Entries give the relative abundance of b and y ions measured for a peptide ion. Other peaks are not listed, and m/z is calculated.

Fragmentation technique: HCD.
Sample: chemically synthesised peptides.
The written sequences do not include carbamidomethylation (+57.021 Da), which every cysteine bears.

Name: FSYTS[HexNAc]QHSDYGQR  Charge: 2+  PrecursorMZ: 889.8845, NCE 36
(175.119,16) (y1)
(235.108,16) (b2)
(303.178,3) (y2)
(360.199,14) (y3)
(398.171,3) (b3)
(431.694,14) (y7^2)
(495.723,1) (y8^2)
(499.219,5) (b4)
(523.262,100) (y4)
(638.289,17) (y5)
(725.321,60) (y6)
(862.380,67) (y7)
(990.439,17) (y8)
(1054.448,1) (b7)
(1280.550,1) (y9)

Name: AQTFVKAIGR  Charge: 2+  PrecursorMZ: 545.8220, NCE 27
(175.119,5) (y1)
(200.103,66) (b2)
(232.140,15) (y2)
(301.151,28) (b3)
(322.216,2) (y6^2)
(345.224,10) (y3)
(395.750,16) (y7^2)
(416.262,36) (y4)
(446.274,94) (y8^2)
(448.219,10) (b4)
(510.303,23) (y9^2)
(544.357,68) (y5)
(547.287,11) (b5)
(643.425,46) (y6)
(746.420,5) (b7)
(790.493,46) (y7)
(859.504,5) (b8)
(891.541,100) (y8)
(916.525,1) (b9)

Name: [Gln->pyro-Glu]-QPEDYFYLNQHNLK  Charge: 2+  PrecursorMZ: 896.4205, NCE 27
(147.113,9) (y1)
(209.092,8) (b2)
(260.197,7) (y2)
(338.135,8) (b3)
(374.240,16) (y3)
(453.162,100) (b4)
(511.299,19) (y4)
(515.277,4) (y8^2)
(588.812,7) (y9^2)
(616.225,66) (b5)
(639.357,11) (y5)
(670.343,22) (y10^2)
(727.857,7) (y11^2)
(753.400,40) (y6)
(763.293,31) (b6)
(792.378,4) (y12^2)
(866.484,43) (y7)
(926.357,10) (b7)
(1029.548,55) (y8)
(1039.441,2) (b8)
(1176.616,37) (y9)
(1281.542,2) (b10)
(1339.679,5) (y10)
(1418.601,3) (b11)
(1532.644,3) (b12)
(1645.728,4) (b13)

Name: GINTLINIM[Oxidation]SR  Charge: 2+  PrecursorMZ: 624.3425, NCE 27
(171.113,12) (b2)
(175.119,3) (y1)
(262.151,5) (y2)
(285.156,12) (b3)
(386.203,21) (b4)
(409.186,10) (y3)
(431.744,1) (y7^2)
(482.268,6) (y8^2)
(499.287,10) (b5)
(522.270,10) (y4)
(539.290,3) (y9^2)
(612.372,2) (b6)
(636.313,54) (y5)
(749.397,100) (y6)
(862.482,31) (y7)
(963.529,16) (y8)
(1077.572,11) (y9)

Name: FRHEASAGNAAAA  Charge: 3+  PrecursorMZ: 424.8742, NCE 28
(161.092,21) (y2)
(304.177,1) (b2)
(364.677,2) (b6^2)
(400.196,2) (b7^2)
(428.707,10) (b8^2)
(441.236,1) (b3)
(485.728,100) (b9^2)
(521.247,100) (b10^2)
(556.765,17) (b11^2)
(570.278,2) (b4)
(592.284,3) (b12^2)
(641.315,3) (b5)
(728.347,1) (b6)
(799.385,2) (b7)
(856.406,4) (b8)
(970.449,4) (b9)
(1041.486,2) (b10)

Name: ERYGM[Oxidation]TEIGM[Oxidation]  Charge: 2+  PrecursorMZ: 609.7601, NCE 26
(166.053,41) (y1)
(223.075,100) (y2)
(286.151,5) (b2)
(336.159,25) (y3)
(442.184,5) (b7^2)
(449.214,2) (b3)
(465.201,2) (y4)
(498.726,1) (b8^2)
(506.236,1) (b4)
(527.237,3) (b9^2)
(566.249,3) (y5)
(653.271,8) (b5)
(754.319,7) (b6)
(883.361,48) (b7)
(996.445,79) (b8)
(1053.467,30) (b9)

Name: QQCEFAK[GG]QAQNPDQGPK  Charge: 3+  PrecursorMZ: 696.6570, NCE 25
(147.113,1) (y1)
(244.166,5) (y2)
(257.124,14) (b2)
(301.187,12) (y3)
(321.166,11) (y6^2)
(378.188,4) (y7^2)
(417.155,3) (b3)
(429.246,20) (y4)
(477.736,3) (y9^2)
(503.724,7) (b7^2)
(541.765,8) (y10^2)
(544.273,4) (y5)
(546.198,4) (b4)
(567.753,3) (b8^2)
(603.272,6) (b9^2)
(641.325,100) (y6)
(662.834,26) (y11^2)
(667.301,7) (b10^2)
(693.266,6) (b5)
(698.352,29) (y12^2)
(724.323,3) (b11^2)
(755.368,72) (y7)
(764.303,13) (b6)
(771.887,28) (y13^2)
(830.363,2) (b13^2)
(836.408,14) (y14^2)
(883.427,47) (y8)
(894.392,4) (b14^2)
(916.423,44) (y15^2)
(954.464,48) (y9)
(980.453,2) (y16^2)
(1006.441,5) (b7)
(1082.522,19) (y10)

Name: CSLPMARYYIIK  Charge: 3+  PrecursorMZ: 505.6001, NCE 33
(147.113,35) (y1)
(187.144,1) (y3^2)
(248.070,20) (b2)
(260.197,16) (y2)
(361.154,6) (b3)
(373.281,2) (y3)
(463.777,2) (y7^2)
(490.228,5) (b8^2)
(529.297,7) (y8^2)
(571.760,2) (b9^2)
(577.823,100) (y9^2)
(634.365,25) (y10^2)
(677.881,19) (y11^2)
(699.408,1) (y5)
(926.546,3) (y7)
(979.449,1) (b8)
(1057.586,3) (y8)
(1142.512,4) (b9)
(1154.639,5) (y9)
(1255.596,3) (b10)

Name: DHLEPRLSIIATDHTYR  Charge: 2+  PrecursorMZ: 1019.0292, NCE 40
(175.119,31) (y1)
(253.093,100) (b2)
(338.182,9) (y2)
(366.177,39) (b3)
(439.230,5) (y3)
(495.220,14) (b4)
(531.291,2) (b9^2)
(576.289,78) (y4)
(673.875,2) (b12^2)
(691.316,2) (y5)
(748.374,2) (b6)
(771.923,16) (y13^2)
(863.401,6) (y7)
(948.490,2) (b8)
(961.516,9) (y16^2)
(976.485,4) (y8)
(1061.574,3) (b9)
(1089.569,2) (y9)
(1176.601,5) (y10)
(1289.685,3) (y11)
(1346.743,13) (b12)
(1461.770,13) (b13)